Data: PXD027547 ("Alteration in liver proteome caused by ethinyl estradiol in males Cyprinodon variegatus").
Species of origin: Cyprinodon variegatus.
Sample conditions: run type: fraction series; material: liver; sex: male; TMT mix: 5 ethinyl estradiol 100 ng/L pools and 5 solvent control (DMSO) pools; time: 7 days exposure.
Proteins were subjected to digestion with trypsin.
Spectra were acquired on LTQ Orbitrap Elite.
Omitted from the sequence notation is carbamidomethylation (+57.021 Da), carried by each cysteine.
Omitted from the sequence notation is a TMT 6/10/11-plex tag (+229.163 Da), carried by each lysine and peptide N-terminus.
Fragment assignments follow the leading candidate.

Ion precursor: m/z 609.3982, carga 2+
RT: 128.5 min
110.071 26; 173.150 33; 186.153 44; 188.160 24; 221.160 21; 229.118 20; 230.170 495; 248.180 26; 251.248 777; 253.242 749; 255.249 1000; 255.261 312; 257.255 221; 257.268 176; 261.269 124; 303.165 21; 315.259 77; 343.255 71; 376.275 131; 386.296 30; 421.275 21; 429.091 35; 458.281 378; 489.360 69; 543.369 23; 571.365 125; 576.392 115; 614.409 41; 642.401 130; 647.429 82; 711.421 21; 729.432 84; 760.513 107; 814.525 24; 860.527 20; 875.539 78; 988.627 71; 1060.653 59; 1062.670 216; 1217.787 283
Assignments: 376.275 y1 | 489.360 y2 | 576.392 y3 | 647.429 y4 | 760.513 y5 | 875.539 y6 | 343.255 b1 | 458.281 b2 | 571.365 b3 | 642.401 b4 | 729.432 b5 | 711.421 b5-H2O | 315.259 a1 | 543.369 a3 | 614.409 a4 | 1217.787 prec | 230.170 whole tag
ID: LDLASLK
Match probability: 99%
Other candidates: nothing close
PTMs: only the fixed ones
Elemental formula: C50[13C]8H102N10[15N]2O15
Calculated mass: 1216.7797 Da
Bond coverage: 6 of 6
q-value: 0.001
Stretches of unproven order: none